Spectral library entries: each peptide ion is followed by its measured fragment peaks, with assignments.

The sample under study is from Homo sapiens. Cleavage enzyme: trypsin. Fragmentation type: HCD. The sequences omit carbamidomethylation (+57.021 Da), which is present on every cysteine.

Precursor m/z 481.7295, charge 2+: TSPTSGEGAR
161.092 8% a2
171.112 2% internal-PT-CO
189.087 11% b2
199.107 4% internal-PT
250.118 4%
268.129 2% b3-H2O
278.113 3%
349.150 1%
369.679 2%
378.685 7% y8-H2O++
387.690 100% y8++
431.205 5% y9++
441.703 2%
450.711 6%
472.724 4% parent-H2O++
489.242 4% y5
576.272 12% y6
677.322 7% y7
687.303 3%
756.370 2%
774.372 25% y8
Estimated probability: 99%

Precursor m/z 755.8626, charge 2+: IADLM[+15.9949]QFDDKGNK
110.071 4%
129.102 31% y1-H2O
130.086 6% y1-NH3
147.113 14% y1
157.134 11% a2
164.920 6%
167.055 5%
180.101 7%
181.289 5%
185.128 29% b2
215.961 5%
225.043 9%
226.121 6%
228.359 6%
239.094 13%
240.093 6%
252.990 13%
261.129 7%
294.951 45%
300.155 100% b3
318.177 37% y3
376.152 8% internal-DLM[+15.9949]
385.246 15% a4
389.190 6%
397.395 6%
413.241 9% b4
415.202 6%
446.270 41% y4
549.745 25% y9++
560.275 11% b5
561.296 34% y5
574.288 11% y10-CH4SO++
606.294 28% y10++
631.808 27%
659.296 8% y6-NH3
663.805 47% y11++
667.319 11% y12-CH4SO++
676.323 34% y6
699.316 34% y12++
715.362 9%
723.870 61%
724.362 43%
747.358 9% parent-NH3++
823.389 51% y7
859.678 8%
934.429 28% y8-NH3
951.444 41% y8
1034.489 26% y9-CH4SO
1035.480 11%
1098.483 14% y9
Estimated probability: 99%

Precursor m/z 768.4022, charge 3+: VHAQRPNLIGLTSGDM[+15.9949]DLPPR
166.061 32%
175.118 49% y1
183.055 18%
185.164 15%
201.123 14%
209.139 18% a2
220.107 29%
235.119 13%
237.134 88% b2
272.172 24% y2
308.170 19% b3
340.139 14%
369.223 100% y3
402.215 18% b7++
444.761 27%
458.758 61% b8++
482.308 61% y4
501.301 13%
515.301 35% b9++
543.810 70% b10++
586.357 12%
600.354 33% b11++
621.274 14%
646.335 14%
650.877 15% b12++
680.380 16%
714.384 21% b14-NH3++
715.349 30%
720.353 15%
722.024 13%
735.378 15% y20+++
744.382 14%
756.442 23%
759.401 18%
759.899 22%
761.704 30%
763.397 13%
852.418 16% y8-CH4SO
869.532 15%
876.380 16%
903.374 13%
911.439 18% b17++
916.483 34%
917.500 17%
939.454 31% y9-CH4SO
967.991 14% b18++
998.513 12% y18++
1002.036 41% y19-CH4SO++
1003.441 41% y9
1016.520 17% b19++
1029.595 18% b9
1034.032 75% y19++
1040.499 30% y10-CH4SO
1079.552 15%
1082.520 21%
1086.621 19% b10
1104.494 43% y10
1146.575 18%
1196.671 21%
1199.708 17% b11
1210.607 30% y12-CH4SO
1211.628 15%
1274.596 41% y12
1323.628 23%
Estimated probability: 99%